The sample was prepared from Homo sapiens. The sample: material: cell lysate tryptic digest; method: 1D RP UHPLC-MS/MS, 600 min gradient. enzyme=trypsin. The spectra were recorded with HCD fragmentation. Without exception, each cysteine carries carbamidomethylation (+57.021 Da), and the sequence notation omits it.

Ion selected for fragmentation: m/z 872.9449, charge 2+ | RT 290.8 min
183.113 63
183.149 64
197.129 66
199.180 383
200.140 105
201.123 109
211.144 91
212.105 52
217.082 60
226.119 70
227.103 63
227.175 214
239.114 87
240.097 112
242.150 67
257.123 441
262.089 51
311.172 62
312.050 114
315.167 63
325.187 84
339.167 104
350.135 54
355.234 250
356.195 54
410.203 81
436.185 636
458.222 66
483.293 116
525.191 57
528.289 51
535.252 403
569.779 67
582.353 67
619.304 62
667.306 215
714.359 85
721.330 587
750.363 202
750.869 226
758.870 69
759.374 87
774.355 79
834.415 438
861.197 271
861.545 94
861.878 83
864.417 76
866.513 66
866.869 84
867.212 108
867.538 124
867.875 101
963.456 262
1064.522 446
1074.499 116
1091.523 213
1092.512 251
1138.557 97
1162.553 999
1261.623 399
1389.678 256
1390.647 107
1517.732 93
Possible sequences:
1) LIQQVAQEIWVCEK as its M+1 isotope - probable
Mods: only the fixed ones
Formula: C78H126N20O23S
Calculated mass: 1742.9025 Da
Cleavages seen: 10 of 13
Ion assignments: 436.19 (y3 +CEK), 535.25 (y4 +V), 721.33 (y5 +W), 834.42 (y6 +I), 963.46 (y7 +E), 1091.52 (y8 +Q), 1162.55 (y9 +A), 1261.62 (y10 +V), 1389.68 (y11 +Q), 1517.73 (y12 +Q), 759.37 (y12^2+), 227.18 (b2 +LI), 355.23 (b3 +Q), 483.29 (b4 +Q), 582.35 (b5 +V), 1074.50 (y8-17), 750.36 (y12-18^2+), 750.87 (y12-17^2+), 199.18 (a2), 242.15 (internal-IQ), 257.12 (internal-QQ)